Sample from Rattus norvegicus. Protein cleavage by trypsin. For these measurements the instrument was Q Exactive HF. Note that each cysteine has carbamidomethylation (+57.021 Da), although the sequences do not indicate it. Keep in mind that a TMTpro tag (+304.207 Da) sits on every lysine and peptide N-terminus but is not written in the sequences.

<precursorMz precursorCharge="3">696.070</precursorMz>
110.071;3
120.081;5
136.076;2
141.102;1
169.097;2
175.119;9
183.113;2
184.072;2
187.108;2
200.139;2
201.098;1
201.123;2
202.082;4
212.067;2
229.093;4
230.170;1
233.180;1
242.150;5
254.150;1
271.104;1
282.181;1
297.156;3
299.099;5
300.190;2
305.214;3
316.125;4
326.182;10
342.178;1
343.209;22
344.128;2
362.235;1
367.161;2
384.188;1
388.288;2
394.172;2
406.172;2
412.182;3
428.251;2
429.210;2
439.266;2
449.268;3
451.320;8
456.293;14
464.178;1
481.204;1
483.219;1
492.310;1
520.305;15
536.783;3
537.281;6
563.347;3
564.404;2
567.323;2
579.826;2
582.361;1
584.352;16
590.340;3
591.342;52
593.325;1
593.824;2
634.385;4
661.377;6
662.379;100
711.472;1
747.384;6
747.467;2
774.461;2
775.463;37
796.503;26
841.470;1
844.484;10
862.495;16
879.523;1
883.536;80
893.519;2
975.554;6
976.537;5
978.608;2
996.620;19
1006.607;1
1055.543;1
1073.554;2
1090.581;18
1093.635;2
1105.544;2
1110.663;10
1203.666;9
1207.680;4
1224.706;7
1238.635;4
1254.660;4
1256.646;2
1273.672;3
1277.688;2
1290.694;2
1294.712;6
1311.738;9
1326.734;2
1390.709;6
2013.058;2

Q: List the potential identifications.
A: GSAAALSNNLSVLQLPAR (prob. 99%)

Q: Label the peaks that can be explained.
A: y1+ (175.119); y3+ (343.209); y4+ (456.293); y5+ (584.352); y7+ (796.503); y8+ (883.536); y9+ (996.620); y10+ (1110.663); y11+ (1224.706); y12+ (1311.738); b1+ (362.235); b2+ (449.268); b3+ (520.305); b4+ (591.342); b5+ (662.379); b6+ (775.463); b7+ (862.495); b8+ (976.537); b9+ (1090.581); b10+ (1203.666); b11+ (1290.694); y3-NH3+ (326.182); y4-NH3+ (439.266); y5-NH3+ (567.323); y9-H2O+ (978.608); y10-NH3+ (1093.635); y11-NH3+ (1207.680); y12-NH3+ (1294.712); b7-H2O+ (844.484); b9-NH3+ (1073.554); b11-NH3+ (1273.672); a3+ (492.310); a4+ (563.347); a5+ (634.385); a6+ (747.467); int PA-CO (141.102); int PA (169.097); int LS-H2O (183.113); int SN-H2O (184.072); int SV (187.108); int NN-CO (201.098); int LS (201.123); int SN (202.082); int NN (229.093); int LQ (242.150); int LPA (282.181); int LSV (300.190); int SNN (316.125); int NNL (342.178); int SVLQ (428.251); int LSNN (429.210); tag ion (305.214)

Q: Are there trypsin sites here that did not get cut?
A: The peptide contains none.

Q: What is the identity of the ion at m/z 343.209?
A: The peak at m/z 343.209 is y3+: the last 3 residues (PAR), charge 1+.

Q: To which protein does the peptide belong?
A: WD repeat domain 54 (Wdr54, D3ZX63), residues 12 to 29.